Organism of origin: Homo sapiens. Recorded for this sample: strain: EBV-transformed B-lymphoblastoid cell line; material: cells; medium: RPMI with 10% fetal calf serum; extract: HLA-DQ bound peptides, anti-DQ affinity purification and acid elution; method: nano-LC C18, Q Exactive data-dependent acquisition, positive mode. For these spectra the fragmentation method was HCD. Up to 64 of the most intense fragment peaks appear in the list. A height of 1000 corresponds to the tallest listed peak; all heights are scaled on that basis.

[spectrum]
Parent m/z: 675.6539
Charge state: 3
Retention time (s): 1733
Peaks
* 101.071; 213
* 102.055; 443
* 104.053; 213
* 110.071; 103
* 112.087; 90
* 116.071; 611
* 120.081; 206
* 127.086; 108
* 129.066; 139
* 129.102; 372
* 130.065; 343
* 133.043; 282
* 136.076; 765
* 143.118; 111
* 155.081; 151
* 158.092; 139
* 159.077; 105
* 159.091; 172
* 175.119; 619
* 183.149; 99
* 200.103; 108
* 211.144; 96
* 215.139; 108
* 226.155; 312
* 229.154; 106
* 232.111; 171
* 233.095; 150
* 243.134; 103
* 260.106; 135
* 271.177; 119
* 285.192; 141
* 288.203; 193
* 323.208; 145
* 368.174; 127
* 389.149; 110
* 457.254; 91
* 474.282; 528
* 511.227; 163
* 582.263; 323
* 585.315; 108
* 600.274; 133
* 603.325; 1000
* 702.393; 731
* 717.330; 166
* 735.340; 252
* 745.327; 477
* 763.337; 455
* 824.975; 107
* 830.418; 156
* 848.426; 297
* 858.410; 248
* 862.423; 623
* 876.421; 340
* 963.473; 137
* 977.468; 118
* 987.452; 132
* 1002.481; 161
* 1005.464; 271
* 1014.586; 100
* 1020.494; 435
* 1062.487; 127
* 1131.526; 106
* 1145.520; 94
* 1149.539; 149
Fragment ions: Q immonium at 101.071; a1+ at 102.055; R-NH3 immonium at 112.087; C(cam) immonium at 133.043; Y immonium at 136.076; y1-NH3+ at 158.092; internal GT at 159.077; W immonium at 159.091; y1+ at 175.119; internal LE-CO at 215.139; internal C[Carbamidomethyl]V-CO at 232.111; internal LE at 243.134; internal C[Carbamidomethyl]V at 260.106; y2-NH3+ at 271.177; y2+ at 288.203; internal C[Carbamidomethyl]VE at 389.149; y3-NH3+ at 457.254; y3+ at 474.282; b4-H2O+ at 511.227; y4-H2O+ at 585.315; b5+ at 600.274; y4+ at 603.325; y5+ at 702.393; a6+ at 735.340; b6-H2O+ at 745.327; b6+ at 763.337; a7+ at 848.426; b7-H2O+ at 858.410; y6+ at 862.423; b7+ at 876.421; y7+ at 963.473; a8+ at 977.468; b8-H2O+ at 987.452; y8-H2O+ at 1002.481; b8+ at 1005.464; y8+ at 1020.494; b9+ at 1062.487; y9-H2O+ at 1131.526; b10-H2O+ at 1145.520; y9+ at 1149.539
Rank 1: EQDRAYLEGTC[Carbamidomethyl]VEWLR
Certainty: confident
Modified residues: carbamidomethylation on C11
Elemental formula: C87H133N25O29S
Precursor mass error: -1.1 ppm
Matched intensity: 71%
Precursor neutral mass: 2023.940 Da
Order not shown by the fragments: E1-A5